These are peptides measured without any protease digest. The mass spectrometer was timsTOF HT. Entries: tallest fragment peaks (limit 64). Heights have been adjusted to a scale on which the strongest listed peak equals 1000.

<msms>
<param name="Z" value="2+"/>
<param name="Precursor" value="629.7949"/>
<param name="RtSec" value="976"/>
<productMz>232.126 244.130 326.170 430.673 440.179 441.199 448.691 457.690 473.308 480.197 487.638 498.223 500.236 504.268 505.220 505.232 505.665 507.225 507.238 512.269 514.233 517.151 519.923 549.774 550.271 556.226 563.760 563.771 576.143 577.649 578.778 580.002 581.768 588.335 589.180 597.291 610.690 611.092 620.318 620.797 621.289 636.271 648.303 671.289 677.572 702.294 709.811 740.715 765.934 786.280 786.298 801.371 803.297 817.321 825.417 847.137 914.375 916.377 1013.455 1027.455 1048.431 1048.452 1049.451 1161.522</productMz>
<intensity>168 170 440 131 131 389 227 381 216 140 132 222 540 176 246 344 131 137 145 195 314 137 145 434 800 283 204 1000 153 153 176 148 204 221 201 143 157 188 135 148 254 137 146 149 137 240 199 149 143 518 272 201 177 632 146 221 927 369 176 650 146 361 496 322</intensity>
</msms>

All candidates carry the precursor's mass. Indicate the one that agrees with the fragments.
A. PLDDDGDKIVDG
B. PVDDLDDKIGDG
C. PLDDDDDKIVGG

Answer: C (PLDDDDDKIVGG).

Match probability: 0.99
Peak labels:
- y(3), 232.13
- internal DK, 244.13
- b(3), 326.17
- b(4), 441.20
- b(8)-H2O++, 448.69
- b(8)++, 457.69
- y(5), 473.31
- b(9)-H2O++, 505.23
- b(9)++, 514.23
- b(5), 556.23
- b(10)++, 563.77
- y(6), 588.34
- parent-H2O++, 620.80
- parent-NH3++, 621.29
- b(7), 786.28
- y(8)-NH3, 801.37
- b(8), 914.38
- y(9)-NH3, 916.38
- b(9), 1027.46
- y(10), 1048.45
- y(11), 1161.52